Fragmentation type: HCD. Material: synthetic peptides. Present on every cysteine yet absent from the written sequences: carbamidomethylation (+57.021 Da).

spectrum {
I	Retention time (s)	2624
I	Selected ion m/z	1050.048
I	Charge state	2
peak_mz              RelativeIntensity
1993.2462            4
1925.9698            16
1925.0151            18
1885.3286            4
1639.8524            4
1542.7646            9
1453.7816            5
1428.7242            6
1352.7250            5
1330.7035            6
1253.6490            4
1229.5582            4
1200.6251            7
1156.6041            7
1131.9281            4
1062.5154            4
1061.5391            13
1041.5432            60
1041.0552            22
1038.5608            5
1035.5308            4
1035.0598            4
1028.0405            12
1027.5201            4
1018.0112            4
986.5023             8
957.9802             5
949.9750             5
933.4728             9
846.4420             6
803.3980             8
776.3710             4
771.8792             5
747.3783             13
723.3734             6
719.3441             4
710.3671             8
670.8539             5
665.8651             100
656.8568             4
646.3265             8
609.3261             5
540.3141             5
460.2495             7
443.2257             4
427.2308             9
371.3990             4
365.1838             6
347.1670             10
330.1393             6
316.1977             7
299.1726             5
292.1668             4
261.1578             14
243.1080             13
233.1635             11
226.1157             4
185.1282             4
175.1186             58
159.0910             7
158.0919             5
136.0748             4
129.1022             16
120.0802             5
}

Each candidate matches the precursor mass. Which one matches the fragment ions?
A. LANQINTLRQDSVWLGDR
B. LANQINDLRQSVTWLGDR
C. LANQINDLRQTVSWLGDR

Candidate B: LANQINDLRQSVTWLGDR. Matched b and y fragment ions: 13 for A, 23 for B and 19 for C.

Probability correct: 99%
Identified fragments:
mz,ion
175.1186,y1 +R
347.1670,y3 +GD
460.2495,y4 +L
646.3265,y5 +W
747.3783,y6 +T
846.4420,y7 +V
933.4728,y8 +S
1061.5391,y9 +Q
609.3261,y10²⁺ +R
1330.7035,y11 +L
665.8651,y11²⁺
723.3734,y12²⁺ +D
957.9802,y16²⁺
185.1282,b2 +LA
299.1726,b3 +N
427.2308,b4 +Q
540.3141,b5 +I
1038.5608,b9
1253.6490,b11 +QS
1352.7250,b12 +V
1453.7816,b13 +T
1639.8524,b14 +W
1925.0151,b17 +LGD
158.0919,y1-NH3
330.1393,y3-NH3
443.2257,y4-NH3
1200.6251,y10-NH3
656.8568,y11-H2O²⁺
1428.7242,y12-NH3
1542.7646,y13-NH3
771.8792,y13-NH3²⁺
1041.0552,parent-H2O²⁺
1041.5432,parent-NH3²⁺
243.1080,int(NQ)
159.0910,Imm-W